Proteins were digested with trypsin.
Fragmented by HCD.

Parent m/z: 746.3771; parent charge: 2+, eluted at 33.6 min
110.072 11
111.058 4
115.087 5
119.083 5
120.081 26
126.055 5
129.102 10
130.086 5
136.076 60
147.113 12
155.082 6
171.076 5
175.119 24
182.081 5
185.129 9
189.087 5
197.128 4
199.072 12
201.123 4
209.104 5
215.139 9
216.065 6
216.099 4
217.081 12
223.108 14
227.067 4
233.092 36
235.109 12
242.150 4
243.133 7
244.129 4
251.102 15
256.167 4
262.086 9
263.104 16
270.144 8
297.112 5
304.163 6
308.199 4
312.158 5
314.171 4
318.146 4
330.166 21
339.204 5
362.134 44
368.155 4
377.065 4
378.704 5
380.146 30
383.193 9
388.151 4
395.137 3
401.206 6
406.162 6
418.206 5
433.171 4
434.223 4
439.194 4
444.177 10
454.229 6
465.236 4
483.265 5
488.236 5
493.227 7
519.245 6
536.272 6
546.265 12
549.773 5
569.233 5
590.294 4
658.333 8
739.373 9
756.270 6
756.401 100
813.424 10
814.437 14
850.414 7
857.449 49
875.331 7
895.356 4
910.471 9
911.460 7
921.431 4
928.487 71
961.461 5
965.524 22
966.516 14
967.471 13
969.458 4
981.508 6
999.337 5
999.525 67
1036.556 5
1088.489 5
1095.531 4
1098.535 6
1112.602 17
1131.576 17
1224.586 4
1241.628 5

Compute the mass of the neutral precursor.
(m/z − 1.00728) × 2 = 1490.740 Da.

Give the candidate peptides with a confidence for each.
YSELAATPLQNER
Conf.: 99%
Close rivals: none in contention

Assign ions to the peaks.
136.08 -> imm(Y); 175.12 -> y1; 185.13 -> int LA; 189.09 -> int SE-CO; 199.07 -> int SE-H2O; 215.14 -> int EL-CO; 217.08 -> int SE; 223.11 -> a2; 233.09 -> b2-H2O; 242.15 -> int LQ; 243.13 -> int EL; 244.13 -> int AAT; 251.10 -> b2; 256.17 -> int LAA; 270.14 -> int ATP; 304.16 -> y2; 312.16 -> int SEL-H2O; 314.17 -> int ELA; 330.17 -> int SEL; 339.20 -> int PLQ; 362.13 -> b3-H2O; 378.70 -> y6^2+; 380.15 -> b3; 401.21 -> int SELA; 418.21 -> y3; 465.24 -> a4; 493.23 -> b4; 546.27 -> y4; 739.37 -> y6-NH3; 756.40 -> y6; 857.45 -> y7; 910.47 -> y8-H2O; 911.46 -> y8-NH3; 928.49 -> y8; 981.51 -> y9-H2O; 999.53 -> y9; 1112.60 -> y10

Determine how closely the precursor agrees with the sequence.
Computed m/z 746.3755, giving +2.1 ppm error.

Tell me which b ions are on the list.
b2, b3 and b4.

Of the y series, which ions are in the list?
y1, y2, y3, y4, y6, y7, y8, y9 and y10.